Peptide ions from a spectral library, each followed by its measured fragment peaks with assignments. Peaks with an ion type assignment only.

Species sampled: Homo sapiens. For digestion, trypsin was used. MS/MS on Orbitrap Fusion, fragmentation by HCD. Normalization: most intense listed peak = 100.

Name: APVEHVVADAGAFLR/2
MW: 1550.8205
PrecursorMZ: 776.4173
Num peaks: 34
110.0706 19 H immonium
120.0810 13 F immonium
141.1017 16 a2
169.0965 17 b2
175.1183 23 y1
209.1409 6 internal HV-CO
237.1343 13 internal HV
250.1548 9 b3-H2O
267.1084 15 internal EH
268.1646 10 b3
326.1712 8 internal PVE
366.1768 15 internal VEH
397.2095 17 b4
506.2701 11 a5
534.2709 38 b5
562.2985 10 internal PVEHV
578.3189 25 y11++
605.3466 17 a6
633.3353 35 b6
634.3651 60 y6
642.8426 17 y12++
732.4050 23 b7
740.9012 18 y14++
749.3877 16 y7
767.4011 38 prec-H2O++
767.8936 52 prec-NH3++
803.4301 10 b8
820.4352 50 y8
918.4691 10 b9
919.5051 100 y9
1018.5712 58 y10
1155.6339 30 y11
1284.6937 16 y12
1383.7419 11 y13
Probability correct: 99%